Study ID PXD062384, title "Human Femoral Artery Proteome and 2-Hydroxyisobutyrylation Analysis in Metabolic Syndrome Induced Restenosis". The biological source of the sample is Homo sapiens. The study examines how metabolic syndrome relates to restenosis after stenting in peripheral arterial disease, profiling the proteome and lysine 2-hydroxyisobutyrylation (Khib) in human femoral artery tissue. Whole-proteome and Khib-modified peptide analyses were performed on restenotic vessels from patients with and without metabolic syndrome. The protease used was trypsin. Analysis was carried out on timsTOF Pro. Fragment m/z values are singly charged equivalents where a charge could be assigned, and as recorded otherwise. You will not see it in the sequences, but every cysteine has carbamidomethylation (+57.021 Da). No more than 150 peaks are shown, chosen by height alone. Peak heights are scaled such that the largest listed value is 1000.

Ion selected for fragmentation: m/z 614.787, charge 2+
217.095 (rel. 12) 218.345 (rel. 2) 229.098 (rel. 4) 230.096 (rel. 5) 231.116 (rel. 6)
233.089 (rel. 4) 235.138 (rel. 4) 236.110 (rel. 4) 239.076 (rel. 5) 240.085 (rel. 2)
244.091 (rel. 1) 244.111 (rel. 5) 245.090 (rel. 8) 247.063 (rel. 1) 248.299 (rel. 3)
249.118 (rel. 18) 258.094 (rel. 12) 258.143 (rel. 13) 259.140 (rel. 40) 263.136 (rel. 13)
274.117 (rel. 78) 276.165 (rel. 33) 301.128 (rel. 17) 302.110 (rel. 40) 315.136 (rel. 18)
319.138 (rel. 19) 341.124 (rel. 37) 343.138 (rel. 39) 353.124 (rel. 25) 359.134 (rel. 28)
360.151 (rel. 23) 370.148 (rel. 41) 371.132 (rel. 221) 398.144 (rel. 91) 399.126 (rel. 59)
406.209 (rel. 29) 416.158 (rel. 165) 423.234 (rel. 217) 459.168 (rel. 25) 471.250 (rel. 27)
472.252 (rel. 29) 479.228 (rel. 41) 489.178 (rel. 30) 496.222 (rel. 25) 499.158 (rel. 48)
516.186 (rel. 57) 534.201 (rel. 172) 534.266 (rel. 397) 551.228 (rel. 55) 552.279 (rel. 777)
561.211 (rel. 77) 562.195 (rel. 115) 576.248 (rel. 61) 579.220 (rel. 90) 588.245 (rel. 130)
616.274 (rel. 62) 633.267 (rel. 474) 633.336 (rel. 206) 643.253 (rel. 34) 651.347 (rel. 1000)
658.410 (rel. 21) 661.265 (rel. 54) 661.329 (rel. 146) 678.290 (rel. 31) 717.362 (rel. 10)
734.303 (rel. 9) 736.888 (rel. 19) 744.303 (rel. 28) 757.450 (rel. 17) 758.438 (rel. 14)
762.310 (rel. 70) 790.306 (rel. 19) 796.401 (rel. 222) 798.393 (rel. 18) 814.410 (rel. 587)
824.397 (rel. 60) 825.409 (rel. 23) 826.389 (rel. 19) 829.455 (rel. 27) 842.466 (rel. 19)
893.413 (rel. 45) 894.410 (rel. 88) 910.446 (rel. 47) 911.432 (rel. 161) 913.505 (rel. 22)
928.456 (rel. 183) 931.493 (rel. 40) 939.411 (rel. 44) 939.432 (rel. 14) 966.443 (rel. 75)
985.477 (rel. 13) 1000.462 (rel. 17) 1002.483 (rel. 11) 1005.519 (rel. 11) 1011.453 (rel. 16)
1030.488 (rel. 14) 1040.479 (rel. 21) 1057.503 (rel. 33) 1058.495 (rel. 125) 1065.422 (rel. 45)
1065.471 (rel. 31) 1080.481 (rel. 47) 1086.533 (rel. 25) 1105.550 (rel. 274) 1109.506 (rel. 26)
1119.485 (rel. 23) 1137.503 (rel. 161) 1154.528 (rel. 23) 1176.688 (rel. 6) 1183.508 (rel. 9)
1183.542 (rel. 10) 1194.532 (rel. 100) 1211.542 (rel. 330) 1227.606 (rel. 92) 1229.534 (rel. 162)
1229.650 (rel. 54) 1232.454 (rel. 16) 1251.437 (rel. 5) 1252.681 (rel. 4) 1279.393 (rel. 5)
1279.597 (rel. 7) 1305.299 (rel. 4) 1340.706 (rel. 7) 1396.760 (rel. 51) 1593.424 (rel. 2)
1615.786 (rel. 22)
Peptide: no peptide assigned
Neutral mass: 1227.559 Da